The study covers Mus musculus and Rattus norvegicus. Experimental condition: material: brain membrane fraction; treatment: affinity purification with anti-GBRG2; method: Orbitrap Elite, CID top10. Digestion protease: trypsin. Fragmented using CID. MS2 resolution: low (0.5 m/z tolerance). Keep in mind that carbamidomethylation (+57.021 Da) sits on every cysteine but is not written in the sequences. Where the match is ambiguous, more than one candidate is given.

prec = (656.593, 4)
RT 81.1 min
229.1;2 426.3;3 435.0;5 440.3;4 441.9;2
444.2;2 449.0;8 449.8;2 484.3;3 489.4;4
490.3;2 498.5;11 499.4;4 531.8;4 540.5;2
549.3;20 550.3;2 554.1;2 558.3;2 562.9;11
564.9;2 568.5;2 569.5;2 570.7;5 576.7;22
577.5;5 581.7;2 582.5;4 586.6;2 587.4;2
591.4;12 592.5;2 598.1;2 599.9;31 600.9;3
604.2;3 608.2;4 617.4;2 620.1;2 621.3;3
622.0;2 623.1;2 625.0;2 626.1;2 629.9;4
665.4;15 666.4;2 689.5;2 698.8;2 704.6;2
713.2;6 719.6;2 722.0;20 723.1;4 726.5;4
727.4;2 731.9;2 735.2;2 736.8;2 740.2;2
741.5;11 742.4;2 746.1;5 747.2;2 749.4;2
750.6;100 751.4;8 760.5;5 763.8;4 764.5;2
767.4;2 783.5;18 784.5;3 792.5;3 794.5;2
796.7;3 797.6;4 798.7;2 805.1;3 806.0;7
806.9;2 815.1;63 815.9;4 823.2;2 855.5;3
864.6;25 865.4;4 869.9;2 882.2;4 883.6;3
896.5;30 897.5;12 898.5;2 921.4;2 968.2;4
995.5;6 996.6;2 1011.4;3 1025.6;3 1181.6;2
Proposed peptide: VIHDNFGIVEGLMTTVHAIT(fo)ATQK
Certainty: 45%
Other contenders: VIHDNFGIVEGLMTTVHAITAT(fo)QK (prob. 40%); another sequence or form (prob. 15%)
Neutral mass: 2622.343 Da
Fragment annotation, taking the likeliest candidate: {"689.5": "y6", "760.5": "y7", "897.5": "y8", "549.3": "y10^2", "599.9": "y11^2", "665.4": "y12^2", "722.0": "y13^2", "750.6": "y14^2", "815.1": "y15^2", "864.6": "y16^2", "576.7": "y16^3", "726.5": "b6", "783.5": "b7", "896.5": "b8", "449.0": "b8^2", "995.5": "b9", "498.5": "b9^2", "562.9": "b10^2", "591.4": "b11^2", "968.2": "b18^2", "558.3": "y5-H2O", "741.5": "y14-H2O^2", "727.4": "b6+i", "784.5": "b7+i", "898.5": "y8+i"}